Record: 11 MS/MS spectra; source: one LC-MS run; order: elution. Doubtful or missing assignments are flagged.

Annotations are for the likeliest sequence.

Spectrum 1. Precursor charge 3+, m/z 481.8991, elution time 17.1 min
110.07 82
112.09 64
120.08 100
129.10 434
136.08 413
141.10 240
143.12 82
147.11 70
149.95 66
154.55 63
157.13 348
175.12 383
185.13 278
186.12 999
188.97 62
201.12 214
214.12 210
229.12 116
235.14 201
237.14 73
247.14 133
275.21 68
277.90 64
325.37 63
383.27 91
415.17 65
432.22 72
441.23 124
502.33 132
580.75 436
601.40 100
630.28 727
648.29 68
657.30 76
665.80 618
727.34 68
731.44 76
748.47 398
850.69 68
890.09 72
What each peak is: 175.12 -> y1 | 432.22 -> y4 | 580.75 -> y11 2+ | 630.28 -> y12 2+ | 665.80 -> y13 2+ | 185.13 -> b2 | 657.30 -> y13-NH3 2+ | 157.13 -> a2 | 112.09 -> immonium R-NH3 | 136.08 -> immonium Y
Candidate sequences:
1. LAVYQAGASEGAER plus a sodium ion in place of a proton (+21.982 Da), site not determined | 0.30
2. something else | 0.70

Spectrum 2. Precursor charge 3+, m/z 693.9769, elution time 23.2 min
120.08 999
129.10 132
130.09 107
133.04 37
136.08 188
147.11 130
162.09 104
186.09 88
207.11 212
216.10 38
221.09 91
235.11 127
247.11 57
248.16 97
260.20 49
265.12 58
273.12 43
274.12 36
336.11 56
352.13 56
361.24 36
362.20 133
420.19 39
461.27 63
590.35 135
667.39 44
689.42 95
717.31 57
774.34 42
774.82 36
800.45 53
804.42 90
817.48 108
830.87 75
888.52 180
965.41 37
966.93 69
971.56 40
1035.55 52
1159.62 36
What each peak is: 147.11 -> y1 | 248.16 -> y2 | 362.20 -> y3 | 461.27 -> y4 | 804.42 -> y7 | 717.31 -> y12 2+ | 774.34 -> y13 2+ | 830.87 -> y14 2+ | 966.93 -> y17 2+ | 235.11 -> b2 | 420.19 -> b4 | 129.10 -> y1-H2O | 130.09 -> y1-NH3 | 274.12 -> b3-H2O | 207.11 -> a2 | 186.09 -> GQ internal | 216.10 -> SQ internal | 273.12 -> SGQ internal | 120.08 -> immonium F | 133.04 -> immonium C(cam)
Candidate sequences:
1. FSGQLNNEGC[Carbamidomethyl]FSQQVNTK and a sodium ion in place of a proton (+21.982 Da), position not fixed by the fragments | 0.90

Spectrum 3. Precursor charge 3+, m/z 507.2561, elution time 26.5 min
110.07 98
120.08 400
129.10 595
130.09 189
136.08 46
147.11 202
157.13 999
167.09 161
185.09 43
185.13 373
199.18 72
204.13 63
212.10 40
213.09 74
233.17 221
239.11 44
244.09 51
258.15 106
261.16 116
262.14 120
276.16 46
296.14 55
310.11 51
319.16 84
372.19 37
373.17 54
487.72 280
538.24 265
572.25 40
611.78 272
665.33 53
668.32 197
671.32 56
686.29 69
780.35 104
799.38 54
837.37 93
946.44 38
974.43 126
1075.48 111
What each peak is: 147.11 -> y1 | 262.14 -> y2 | 665.33 -> y5 | 780.35 -> y6 | 974.43 -> y7 | 487.72 -> y7 2+ | 1075.48 -> y8 | 538.24 -> y8 2+ | 611.78 -> y9 2+ | 668.32 -> y10 2+ | 185.13 -> b2 | 129.10 -> y1-H2O | 130.09 -> y1-NH3 | 372.19 -> y3-H2O | 373.17 -> y3-NH3 | 157.13 -> a2 | 233.17 -> LF-CO internal | 244.09 -> DQ internal | 261.16 -> LF internal | 296.14 -> TH[Carbamidomethyl] internal | 310.11 -> H[Carbamidomethyl]D internal | 110.07 -> immonium H | 120.08 -> immonium F
Candidate sequences:
1. ALLFTH[Carbamidomethyl]DQFQDK | 0.55
2. ALLFTHD[Carbamidomethyl]QFQDK | 0.20
3. something else | 0.25
The peaks do not settle the modification site.

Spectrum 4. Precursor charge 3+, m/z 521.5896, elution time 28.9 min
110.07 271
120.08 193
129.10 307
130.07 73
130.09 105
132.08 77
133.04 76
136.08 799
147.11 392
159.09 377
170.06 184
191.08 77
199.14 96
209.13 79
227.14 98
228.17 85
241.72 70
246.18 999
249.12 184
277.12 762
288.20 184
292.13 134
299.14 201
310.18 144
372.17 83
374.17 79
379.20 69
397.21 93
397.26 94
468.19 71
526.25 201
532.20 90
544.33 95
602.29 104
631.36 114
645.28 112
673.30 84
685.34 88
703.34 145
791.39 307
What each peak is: 147.11 -> y1 | 397.26 -> y3 | 544.33 -> y4 | 631.36 -> y5 | 791.39 -> y6 | 227.14 -> b2 | 673.30 -> b6 | 129.10 -> y1-H2O | 130.09 -> y1-NH3 | 209.13 -> b2-H2O | 310.18 -> b3-H2O | 397.21 -> b4-H2O | 526.25 -> b5-H2O | 199.14 -> a2 | 372.17 -> SFH internal | 532.20 -> C[Carbamidomethyl]SFH internal | 110.07 -> immonium H | 120.08 -> immonium F | 133.04 -> immonium C(cam)
Candidate sequences:
1. [Delta:H(2)C(2)]-ISTSEEVC[Carbamidomethyl]SFHLK | 0.90
Cleavages seen: 7 of 12
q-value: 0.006

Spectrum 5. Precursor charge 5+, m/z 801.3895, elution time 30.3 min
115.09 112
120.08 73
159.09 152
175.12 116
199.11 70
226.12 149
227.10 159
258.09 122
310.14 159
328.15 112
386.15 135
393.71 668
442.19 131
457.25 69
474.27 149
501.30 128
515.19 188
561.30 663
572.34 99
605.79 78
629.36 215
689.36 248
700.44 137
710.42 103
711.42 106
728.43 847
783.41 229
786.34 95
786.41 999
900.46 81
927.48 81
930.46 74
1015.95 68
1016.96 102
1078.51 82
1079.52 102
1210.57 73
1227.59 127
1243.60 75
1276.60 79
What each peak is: 175.12 -> y1 | 474.27 -> y4 | 561.30 -> y5 | 689.36 -> y6 | 786.41 -> y7 | 393.71 -> y7 2+ | 900.46 -> y8 | 1227.59 -> y11 | 501.30 -> b5 | 572.34 -> b6 | 629.36 -> b7 | 728.43 -> b8 | 1276.60 -> b35 3+ | 1210.57 -> y11-NH3 | 605.79 -> y11-NH3 2+ | 1079.52 -> y19-NH3 2+ | 1243.60 -> y22-NH3 2+ | 710.42 -> b8-H2O | 700.44 -> a8 | 199.11 -> TP internal | 226.12 -> PQ internal | 227.10 -> EP internal | 258.09 -> PC[Carbamidomethyl] internal | 310.14 -> TPE-H2O internal | 328.15 -> TPE internal | 386.15 -> PC[Carbamidomethyl]Q internal | 442.19 -> PETN internal | 515.19 -> PC[Carbamidomethyl]QE internal | 120.08 -> immonium F | 159.09 -> immonium W | 711.42 -> b8-H2O iso1
Candidate sequences:
1. KATTVAGVPC[Carbamidomethyl]QEWAAQEPHQHSIFTPETNPQSGLER isolated at M+1 | 0.65
2. KATTVAGVPC[Carbamidomethyl]Q[Deamidated]EWAAQEPHQHSIFTPETNPQSGLER | 0.20
3. something else | 0.15
Deamidation and a 13C precursor both add about 1 Da.

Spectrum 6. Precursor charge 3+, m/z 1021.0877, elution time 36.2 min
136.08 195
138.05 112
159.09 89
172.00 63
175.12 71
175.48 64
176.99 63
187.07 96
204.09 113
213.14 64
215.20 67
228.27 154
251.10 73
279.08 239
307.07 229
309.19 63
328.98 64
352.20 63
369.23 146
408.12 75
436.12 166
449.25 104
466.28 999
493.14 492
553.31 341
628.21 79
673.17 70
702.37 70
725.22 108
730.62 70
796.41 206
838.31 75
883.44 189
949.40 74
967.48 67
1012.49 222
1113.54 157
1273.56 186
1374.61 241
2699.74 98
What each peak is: 175.12 -> y1 | 369.23 -> y3 | 466.28 -> y4 | 553.31 -> y5 | 796.41 -> y7 | 883.44 -> y8 | 1012.49 -> y9 | 1113.54 -> y10 | 1273.56 -> y11 | 1374.61 -> y12 | 307.07 -> b2 | 436.12 -> b3 | 493.14 -> b4 | 352.20 -> y3-NH3 | 449.25 -> y4-NH3 | 725.22 -> b6-H2O | 838.31 -> b7-H2O | 279.08 -> a2 | 408.12 -> a3 | 187.07 -> EG internal | 251.10 -> YS internal | 136.08 -> immonium Y | 159.09 -> immonium W
Candidate sequences:
1. C[Pyro-carbamidomethyl]YEGYSLQNDQNTMTC[Carbamidomethyl]TESGWSPPPR | 0.75
2. something else | 0.25

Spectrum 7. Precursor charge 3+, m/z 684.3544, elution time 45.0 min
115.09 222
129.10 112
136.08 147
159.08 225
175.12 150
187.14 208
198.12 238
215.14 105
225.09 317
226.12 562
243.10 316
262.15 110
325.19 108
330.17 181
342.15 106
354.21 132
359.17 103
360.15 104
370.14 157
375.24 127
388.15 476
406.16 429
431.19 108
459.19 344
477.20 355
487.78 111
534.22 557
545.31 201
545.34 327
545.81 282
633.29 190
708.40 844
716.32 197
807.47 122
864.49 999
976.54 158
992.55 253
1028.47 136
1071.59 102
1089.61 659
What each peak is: 175.12 -> y1 | 262.15 -> y2 | 375.24 -> y3 | 545.34 -> y5 | 708.40 -> y6 | 807.47 -> y7 | 864.49 -> y8 | 992.55 -> y9 | 1089.61 -> y10 | 545.31 -> y10 2+ | 243.10 -> b2 | 406.16 -> b3 | 477.20 -> b4 | 534.22 -> b5 | 633.29 -> b6 | 487.78 -> y9-H2O 2+ | 1071.59 -> y10-H2O | 225.09 -> b2-H2O | 388.15 -> b3-H2O | 459.19 -> b4-H2O | 716.32 -> b7-H2O | 187.14 -> TL-CO internal | 198.12 -> PQ-CO internal | 215.14 -> TL internal | 226.12 -> PQ internal | 330.17 -> TLD internal | 136.08 -> immonium Y
Candidate sequences:
1. [Delta:H(2)C(2)]-ESYAGVTLDPQGVYGIISR | 0.90
Cleavages seen: 14 of 18
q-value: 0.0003

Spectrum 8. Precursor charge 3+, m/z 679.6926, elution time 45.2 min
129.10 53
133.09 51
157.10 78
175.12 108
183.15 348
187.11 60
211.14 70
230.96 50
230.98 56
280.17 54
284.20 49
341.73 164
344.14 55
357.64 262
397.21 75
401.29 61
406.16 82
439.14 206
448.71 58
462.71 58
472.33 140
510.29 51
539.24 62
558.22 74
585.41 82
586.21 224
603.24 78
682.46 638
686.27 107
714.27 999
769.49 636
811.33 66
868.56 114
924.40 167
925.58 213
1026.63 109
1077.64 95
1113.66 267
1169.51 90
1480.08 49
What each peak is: 175.12 -> y1 | 401.29 -> y3 | 472.33 -> y4 | 585.41 -> y5 | 682.46 -> y6 | 341.73 -> y6 2+ | 769.49 -> y7 | 868.56 -> y8 | 925.58 -> y9 | 1026.63 -> y10 | 1113.66 -> y11 | 439.14 -> b3 | 586.21 -> b4 | 714.27 -> b5 | 357.64 -> b5 2+ | 811.33 -> b6 | 406.16 -> b6 2+ | 924.40 -> b7 | 462.71 -> b7 2+ | 1169.51 -> b10 | 558.22 -> a4 | 686.27 -> a5 | 129.10 -> GV-CO internal | 157.10 -> GV internal | 183.15 -> PI-CO internal | 187.11 -> VS internal | 211.14 -> PI internal
Candidate sequences:
1. [Delta:H(2)C(2)]-C[Carbamidomethyl]DHFQPISTGVSPLALIR | 0.85
2. something else | 0.15
Cleavages seen: 14 of 17
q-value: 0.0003

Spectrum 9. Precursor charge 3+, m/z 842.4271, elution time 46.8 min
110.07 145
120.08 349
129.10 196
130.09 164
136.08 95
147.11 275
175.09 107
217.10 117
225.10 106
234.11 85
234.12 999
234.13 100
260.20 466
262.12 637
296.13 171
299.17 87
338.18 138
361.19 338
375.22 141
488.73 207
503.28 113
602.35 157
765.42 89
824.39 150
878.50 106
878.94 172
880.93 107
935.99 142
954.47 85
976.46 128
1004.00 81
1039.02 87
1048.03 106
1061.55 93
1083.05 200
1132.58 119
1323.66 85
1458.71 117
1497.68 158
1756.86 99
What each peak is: 147.11 -> y1 | 260.20 -> y2 | 375.22 -> y3 | 503.28 -> y4 | 602.35 -> y5 | 765.42 -> y6 | 878.50 -> y7 | 1458.71 -> y12 | 1756.86 -> y15 | 878.94 -> y15 2+ | 1004.00 -> y17 2+ | 1083.05 -> y19 2+ | 1132.58 -> y20 2+ | 262.12 -> b2 | 361.19 -> b3 | 954.47 -> b9 | 824.39 -> b15 2+ | 880.93 -> b16 2+ | 129.10 -> y1-H2O | 130.09 -> y1-NH3 | 1039.02 -> y18-NH3 2+ | 234.12 -> a2 | 225.10 -> SH internal | 296.13 -> ASH internal | 299.17 -> IAN internal | 338.18 -> SHI internal | 110.07 -> immonium H | 120.08 -> immonium F | 136.08 -> immonium Y
Candidate sequences:
1. NFVASHIANILNSEDLYVQDLK with a sodium ion in place of a proton (+21.982 Da); the site is not settled | 0.90

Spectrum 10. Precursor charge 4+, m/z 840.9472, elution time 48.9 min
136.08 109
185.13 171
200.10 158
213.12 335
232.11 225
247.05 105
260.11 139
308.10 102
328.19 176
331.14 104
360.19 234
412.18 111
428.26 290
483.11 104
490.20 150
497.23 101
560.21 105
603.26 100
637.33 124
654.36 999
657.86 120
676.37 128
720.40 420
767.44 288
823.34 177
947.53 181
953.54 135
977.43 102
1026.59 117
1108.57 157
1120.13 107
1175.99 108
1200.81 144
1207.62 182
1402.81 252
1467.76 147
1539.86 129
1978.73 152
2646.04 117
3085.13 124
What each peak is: 428.26 -> y4 | 654.36 -> y6 | 767.44 -> y7 | 953.54 -> y9 | 1402.81 -> y14 | 1539.86 -> y15 | 1026.59 -> y20 2+ | 260.11 -> b2 | 331.14 -> b3 | 603.26 -> b6 | 823.34 -> b8 | 637.33 -> y6-NH3 | 232.11 -> a2 | 200.10 -> AQ internal | 136.08 -> immonium Y
Candidate sequences:
1. C[Carbamidomethyl]VASNAYGVAQSVVNLSVHGPPVVSVLPEGPVR isolated at M+2 | 0.90
Molecular formula: C148H240N42O45S
Cleavages seen: 11 of 32
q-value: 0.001

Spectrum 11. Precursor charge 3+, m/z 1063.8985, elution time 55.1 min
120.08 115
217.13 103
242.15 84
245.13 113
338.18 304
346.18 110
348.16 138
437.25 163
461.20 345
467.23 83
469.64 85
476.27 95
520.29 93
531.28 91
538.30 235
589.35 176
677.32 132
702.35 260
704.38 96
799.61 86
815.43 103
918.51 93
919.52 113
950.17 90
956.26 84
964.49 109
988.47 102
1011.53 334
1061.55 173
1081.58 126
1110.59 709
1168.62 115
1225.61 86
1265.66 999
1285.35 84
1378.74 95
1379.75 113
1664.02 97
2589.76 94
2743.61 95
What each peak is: 476.27 -> y4 | 589.35 -> y5 | 704.38 -> y6 | 918.51 -> y8 | 1081.58 -> y9 | 1168.62 -> y10 | 1265.66 -> y11 | 1378.74 -> y12 | 338.18 -> b3 | 437.25 -> b4 | 538.30 -> b5 | 1011.53 -> b9 | 1110.59 -> b10 | 520.29 -> b5-H2O | 217.13 -> PF-CO internal | 242.15 -> LQ internal | 245.13 -> PF internal | 346.18 -> PTF internal | 348.16 -> PSY internal | 461.20 -> PFTD internal | 677.32 -> PSYTLD internal | 702.35 -> PFTDLQ internal | 120.08 -> immonium F | 1379.75 -> y12 iso1
Candidate sequences:
1. SIHVTPTFQVPFTDLQIPSYTLDLSEIK | 0.90
Molecular formula: C148H229N33O45
Cleavages seen: 13 of 27
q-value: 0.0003

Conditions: Digestion of the proteins employed trypsin. Mass spectrometer: Q Exactive.